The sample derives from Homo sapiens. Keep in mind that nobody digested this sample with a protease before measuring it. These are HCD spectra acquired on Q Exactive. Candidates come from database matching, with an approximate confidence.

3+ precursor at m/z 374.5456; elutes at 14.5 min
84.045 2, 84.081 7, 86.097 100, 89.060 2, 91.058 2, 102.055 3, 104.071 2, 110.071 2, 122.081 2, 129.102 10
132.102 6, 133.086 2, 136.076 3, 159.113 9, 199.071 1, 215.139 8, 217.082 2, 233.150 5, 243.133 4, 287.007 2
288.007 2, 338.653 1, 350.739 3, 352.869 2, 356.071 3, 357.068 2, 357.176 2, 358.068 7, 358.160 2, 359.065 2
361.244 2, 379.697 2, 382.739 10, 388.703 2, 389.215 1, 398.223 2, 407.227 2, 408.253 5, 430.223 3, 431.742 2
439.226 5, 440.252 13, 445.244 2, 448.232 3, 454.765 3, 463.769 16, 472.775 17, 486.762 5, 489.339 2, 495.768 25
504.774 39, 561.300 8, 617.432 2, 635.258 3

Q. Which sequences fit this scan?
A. IEDM(+15.99)KKKTL (confidence 0.99)

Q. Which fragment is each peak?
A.
y1 132.10
y2 233.15
y3 361.24
y4 489.34
y5 617.43
y6++ 382.74
y7++ 440.25
y8++ 504.77
b2 243.13
b3 358.16
b7++ 445.24
b8++ 495.77
y6-CH4SO++ 350.74
y7-CH4SO++ 408.25
y7-NH3++ 431.74
y8-CH4SO++ 472.78
b8-H2O++ 486.76
a2 215.14
imm. E-H2O 84.05
imm. K-NH3 84.08
imm. L/I 86.10
imm. E 102.06

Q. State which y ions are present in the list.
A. y1, y2, y3, y4, y5, y6, y7 and y8.